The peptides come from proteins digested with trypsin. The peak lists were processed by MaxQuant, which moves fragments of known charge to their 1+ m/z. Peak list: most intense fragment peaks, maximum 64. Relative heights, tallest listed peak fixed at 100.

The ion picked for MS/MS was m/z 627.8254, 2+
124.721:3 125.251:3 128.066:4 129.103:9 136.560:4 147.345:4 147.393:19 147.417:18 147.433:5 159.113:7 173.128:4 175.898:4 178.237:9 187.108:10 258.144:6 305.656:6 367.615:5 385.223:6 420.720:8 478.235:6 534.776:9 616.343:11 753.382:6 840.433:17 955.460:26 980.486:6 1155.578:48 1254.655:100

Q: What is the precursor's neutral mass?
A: 1253.636 Da, found by subtracting 1.00728 from the m/z and multiplying the difference by 2.

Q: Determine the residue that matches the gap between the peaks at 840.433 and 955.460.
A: The two peaks differ by 115.027; this matches aspartate (D), residue mass 115.027.

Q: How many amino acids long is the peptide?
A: The peptide has 11 residues.

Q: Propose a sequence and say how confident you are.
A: VSLDSHNVQQK (almost certain)

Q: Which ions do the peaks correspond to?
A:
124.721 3 ?
125.251 3 ?
128.066 4 ?
129.103 9 y1-H2O
136.560 4 ?
147.345 4 ?
147.393 19 ?
147.417 18 ?
147.433 5 ?
159.113 7 a2
173.128 4 ?
175.898 4 ?
178.237 9 ?
187.108 10 b2
258.144 6 y2-NH3
305.656 6 ?
367.615 5 ?
385.223 6 y3-H2O
420.720 8 y7++
478.235 6 y8++
534.776 9 y9++
616.343 11 y5
753.382 6 ?
840.433 17 y7
955.460 26 y8
980.486 6 b9
1155.578 48 y10
1254.655 100 ?

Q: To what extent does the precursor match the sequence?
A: The m/z should be 627.8255 in theory, so the error is -0.1 ppm.

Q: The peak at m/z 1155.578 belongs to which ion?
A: Ion: y10. m/z: 1155.578. Corresponds to the last 10 residues (SLDSHNVQQK), charge 1+.